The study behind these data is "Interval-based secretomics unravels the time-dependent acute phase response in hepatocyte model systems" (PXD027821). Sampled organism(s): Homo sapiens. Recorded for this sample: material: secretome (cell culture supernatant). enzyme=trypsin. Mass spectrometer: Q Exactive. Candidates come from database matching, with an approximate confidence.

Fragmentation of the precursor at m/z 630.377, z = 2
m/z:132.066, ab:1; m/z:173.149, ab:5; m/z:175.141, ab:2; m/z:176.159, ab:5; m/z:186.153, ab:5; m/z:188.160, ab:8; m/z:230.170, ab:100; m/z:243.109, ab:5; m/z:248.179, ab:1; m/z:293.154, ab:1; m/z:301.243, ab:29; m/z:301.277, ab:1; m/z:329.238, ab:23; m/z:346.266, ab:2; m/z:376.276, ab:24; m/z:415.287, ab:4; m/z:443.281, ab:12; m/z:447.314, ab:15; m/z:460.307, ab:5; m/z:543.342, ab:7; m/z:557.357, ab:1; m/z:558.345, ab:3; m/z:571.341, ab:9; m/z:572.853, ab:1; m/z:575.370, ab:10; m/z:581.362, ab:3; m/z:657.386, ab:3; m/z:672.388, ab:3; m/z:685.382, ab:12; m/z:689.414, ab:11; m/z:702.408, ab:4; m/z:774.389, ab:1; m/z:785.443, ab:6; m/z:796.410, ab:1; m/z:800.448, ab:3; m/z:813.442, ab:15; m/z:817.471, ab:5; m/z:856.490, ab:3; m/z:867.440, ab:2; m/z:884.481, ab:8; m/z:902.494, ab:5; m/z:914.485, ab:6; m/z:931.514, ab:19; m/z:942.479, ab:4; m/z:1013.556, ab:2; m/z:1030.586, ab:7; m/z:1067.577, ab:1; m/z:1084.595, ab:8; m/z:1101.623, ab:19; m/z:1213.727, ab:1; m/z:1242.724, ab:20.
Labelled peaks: 376.276: y1 +K(+229.16), 447.314: y2 +A, 575.370: y3 +Q, 689.414: y4 +N, 817.471: y5 +Q, 931.514: y6 +N, 329.238: b1 +(+229.16)-V, 443.281: b2 +N, 571.341: b3 +Q, 685.382: b4 +N, 813.442: b5 +Q, 884.481: b6 +A, 557.357: y3-H2O, 558.345: y3-NH3, 672.388: y4-NH3, 800.448: y5-NH3, 914.485: y6-NH3, 796.410: b5-NH3, 301.243: a1, 415.287: a2, 543.342: a3, 657.386: a4, 785.443: a5, 243.109: internal-NQ, 230.170: tag ion
Peptide candidates:
* (+229.16)-VNQNQAK(+229.16) | 99%
Modified residues: a TMT 6/10/11-plex tag on the N-terminus and a TMT 6/10/11-plex tag on K7; Elemental formula: C48[13C]8H96N14[15N]2O16; Calculated monoisotopic mass: 1258.7399 Da; Organism: Homo sapiens; Residues whose order the peaks leave open: none